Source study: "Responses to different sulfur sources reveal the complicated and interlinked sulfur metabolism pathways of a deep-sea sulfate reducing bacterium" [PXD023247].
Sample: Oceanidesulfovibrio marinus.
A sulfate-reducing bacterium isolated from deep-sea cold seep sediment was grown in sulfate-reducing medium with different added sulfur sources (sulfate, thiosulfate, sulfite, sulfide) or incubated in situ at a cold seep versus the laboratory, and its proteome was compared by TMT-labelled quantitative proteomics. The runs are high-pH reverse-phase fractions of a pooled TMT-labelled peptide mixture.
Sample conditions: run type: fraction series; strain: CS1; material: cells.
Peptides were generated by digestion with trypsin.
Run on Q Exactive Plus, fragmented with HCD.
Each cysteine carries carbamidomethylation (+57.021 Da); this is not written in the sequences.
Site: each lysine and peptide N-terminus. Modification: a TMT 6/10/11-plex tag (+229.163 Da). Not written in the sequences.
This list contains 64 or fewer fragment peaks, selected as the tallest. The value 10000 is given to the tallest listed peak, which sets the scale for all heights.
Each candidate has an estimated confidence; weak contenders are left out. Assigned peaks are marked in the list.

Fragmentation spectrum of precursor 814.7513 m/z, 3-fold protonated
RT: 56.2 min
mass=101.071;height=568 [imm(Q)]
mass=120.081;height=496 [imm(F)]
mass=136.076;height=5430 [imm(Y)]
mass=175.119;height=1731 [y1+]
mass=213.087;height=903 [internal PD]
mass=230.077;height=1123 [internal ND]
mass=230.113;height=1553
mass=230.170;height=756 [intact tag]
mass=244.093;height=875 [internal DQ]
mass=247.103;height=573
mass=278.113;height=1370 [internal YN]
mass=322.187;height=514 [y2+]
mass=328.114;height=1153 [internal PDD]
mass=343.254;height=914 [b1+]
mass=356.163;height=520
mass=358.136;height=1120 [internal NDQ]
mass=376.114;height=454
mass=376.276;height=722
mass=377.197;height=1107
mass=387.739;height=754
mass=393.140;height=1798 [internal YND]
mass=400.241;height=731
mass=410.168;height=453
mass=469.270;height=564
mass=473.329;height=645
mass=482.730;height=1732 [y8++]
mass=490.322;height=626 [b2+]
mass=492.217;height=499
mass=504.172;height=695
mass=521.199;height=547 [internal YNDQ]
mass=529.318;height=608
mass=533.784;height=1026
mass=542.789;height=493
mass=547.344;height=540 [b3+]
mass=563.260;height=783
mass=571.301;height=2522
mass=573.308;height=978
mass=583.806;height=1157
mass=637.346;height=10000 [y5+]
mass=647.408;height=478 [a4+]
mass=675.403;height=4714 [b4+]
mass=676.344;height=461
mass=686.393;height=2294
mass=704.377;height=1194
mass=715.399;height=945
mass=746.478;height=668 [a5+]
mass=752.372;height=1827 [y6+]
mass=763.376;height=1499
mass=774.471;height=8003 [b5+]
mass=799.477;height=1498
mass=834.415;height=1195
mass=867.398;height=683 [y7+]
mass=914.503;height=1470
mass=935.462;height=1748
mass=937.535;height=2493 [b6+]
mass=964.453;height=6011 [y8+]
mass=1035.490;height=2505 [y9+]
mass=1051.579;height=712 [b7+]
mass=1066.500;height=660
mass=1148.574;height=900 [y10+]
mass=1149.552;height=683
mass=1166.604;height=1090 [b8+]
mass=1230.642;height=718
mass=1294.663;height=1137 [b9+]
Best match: LFGQVYNDQLAPDDPFAFR
Posterior probability: 0.99
Close rivals: none close
Mods: only the fixed ones | Monoisotopic mass: 2441.2219 Da | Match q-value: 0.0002 | Precursor neutral mass: 2441.232 Da | Order not shown by the fragments: P15-A17
Probably mixed in: DLDLIDSTGAM[+15.9949]MTASLADAMR, charge 3, m/z 815.06; its peaks: y3+ 377.197, y5+ 563.260, b3+ 573.308, y6+ 676.344, b4+ 686.393, y7+ 763.376, b5+ 799.477, y8+ 834.415, b6+ 914.503, y9+ 935.462, y10+ 1066.500, b10+ 1230.642